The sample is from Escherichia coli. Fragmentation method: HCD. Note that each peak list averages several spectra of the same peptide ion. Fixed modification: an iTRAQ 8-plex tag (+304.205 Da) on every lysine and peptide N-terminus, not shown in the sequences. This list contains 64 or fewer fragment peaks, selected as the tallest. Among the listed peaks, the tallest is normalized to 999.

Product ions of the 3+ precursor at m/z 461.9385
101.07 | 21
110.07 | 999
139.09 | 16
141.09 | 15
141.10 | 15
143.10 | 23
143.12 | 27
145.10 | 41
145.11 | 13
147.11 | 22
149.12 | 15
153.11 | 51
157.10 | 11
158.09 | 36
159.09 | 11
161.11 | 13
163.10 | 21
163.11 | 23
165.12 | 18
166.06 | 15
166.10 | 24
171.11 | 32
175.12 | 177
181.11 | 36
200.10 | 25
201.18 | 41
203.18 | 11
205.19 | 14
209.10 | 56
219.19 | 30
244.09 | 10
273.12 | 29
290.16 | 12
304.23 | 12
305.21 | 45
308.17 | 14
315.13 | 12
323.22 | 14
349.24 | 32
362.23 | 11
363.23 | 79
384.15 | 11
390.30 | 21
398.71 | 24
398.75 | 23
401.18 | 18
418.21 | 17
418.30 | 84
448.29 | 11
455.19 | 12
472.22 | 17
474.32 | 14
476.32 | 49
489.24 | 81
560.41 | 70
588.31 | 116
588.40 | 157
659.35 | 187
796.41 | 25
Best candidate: IGLHAVAQDR
Conf.: 0.99
Alternatives: none
Calculated monoisotopic mass: 1382.7937 Da; Cleavages seen: 7 of 9; Protein: Periplasmic nitrate reductase (napA, P33937); Position in protein: 457-466; Protein's organism: Escherichia coli; Order not fixed by the main ion series: G2-L3, Q8-D9
Matched peaks: Imm-Q (101.07); Imm-H (110.07); internal-GL-CO (143.12); y1-NH3 (158.09); internal-GL (171.11); y1 (175.12); internal-HA-CO (181.11); internal-AQ (200.10); internal-HA (209.10); internal-QD (244.09); y2-NH3 (273.12); cleaved tag (305.21); internal-GLH (308.17); internal-AQD (315.13); b4++ (363.23); a1 (390.30); y7++ (398.71); b5++ (398.75); y3-NH3 (401.18); y3 (418.21); b1 (418.30); b6++ (448.29); y4-NH3 (472.22); y4 (489.24); a3 (560.41); y5 (588.31); b3 (588.40); y6 (659.35); y7 (796.41)